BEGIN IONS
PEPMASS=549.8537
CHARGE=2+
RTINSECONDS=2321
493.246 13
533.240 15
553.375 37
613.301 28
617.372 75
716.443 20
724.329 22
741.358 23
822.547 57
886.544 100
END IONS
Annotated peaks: 617.372 [y5], 716.443 [y6], 886.544 [y8], 553.375 [y5-64], 822.547 [y8-64]
Rank 1: LVGLVPM[Oxidation]LIK
Confidence: good, 90%
Chemical formula: C52H95N11O12S | Calculated monoisotopic mass: 1097.6882 Da | Precursor mass error: +4.2 ppm | Explained intensity: 74% | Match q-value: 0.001 | Observed mass: 1097.693 Da | Residues the ladder does not order: L1-V2, G3-L4, P6-K10

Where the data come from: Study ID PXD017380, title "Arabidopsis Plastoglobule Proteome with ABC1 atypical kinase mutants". The biological material was derived from Arabidopsis thaliana. Sample conditions: strain: Col-0; time: 2.5 weeks growth; medium: soil, 16 hour photoperiod. The digest was prepared with trypsin. What were the spectra measured on? Q Exactive.